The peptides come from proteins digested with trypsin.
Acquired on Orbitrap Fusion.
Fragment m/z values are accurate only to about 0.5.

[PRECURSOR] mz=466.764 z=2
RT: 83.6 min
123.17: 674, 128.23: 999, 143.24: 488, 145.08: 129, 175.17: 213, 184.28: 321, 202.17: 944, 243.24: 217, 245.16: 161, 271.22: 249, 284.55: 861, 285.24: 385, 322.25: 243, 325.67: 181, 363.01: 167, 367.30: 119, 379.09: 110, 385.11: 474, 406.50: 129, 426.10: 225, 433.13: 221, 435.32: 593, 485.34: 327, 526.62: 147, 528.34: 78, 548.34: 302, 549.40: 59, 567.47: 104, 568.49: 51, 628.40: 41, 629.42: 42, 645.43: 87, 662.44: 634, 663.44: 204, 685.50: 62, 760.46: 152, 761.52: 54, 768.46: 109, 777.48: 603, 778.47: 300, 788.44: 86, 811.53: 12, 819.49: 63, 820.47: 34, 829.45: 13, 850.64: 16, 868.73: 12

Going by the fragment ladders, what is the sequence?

Taking the precursor at m/z 466.764 with its charge of 2+, we get a neutral mass of 931.513 Da.

Reading from the C-terminal end, the y series starts at water plus a proton (19.018):
y1 175.17: +156.15 = R
y2 322.25: +147.08 = F
y3 435.32: +113.07 = L/I
y5 662.44: +227.12 = possibly A + R, or K/Q + V, or L/I + N (order not shown)
y6 777.48: +115.04 = D
From: last y ion; to: whole peptide (MH+); difference: 155.04 = an unassigned stretch

Putting the steps together: [gap 155.04]D[gap 227.12]LFR. This is not a full sequence. I and L are not distinguished.

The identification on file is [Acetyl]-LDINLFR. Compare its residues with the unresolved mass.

[Acetyl]-L accounts for the 155.04 gap (calc. 155.095).
IN accounts for the 227.12 gap (calc. 227.127).
The peptide's calculated mass is 931.513 Da.

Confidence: probable
Other possibilities: [Acetyl]-LDNILFR (outside chance)
Ions assigned, taking the likeliest candidate: 128.23 is a1; 662.44 is y5; 777.48 is y6; 435.32 is y3; 778.47 is y6 13C; 271.22 is b2; 322.25 is y2; 243.24 is a2; 175.17 is y1; 663.44 is y5 13C; 760.46 is y6-NH3; 645.43 is y5-NH3; 761.52 is y6-NH3 13C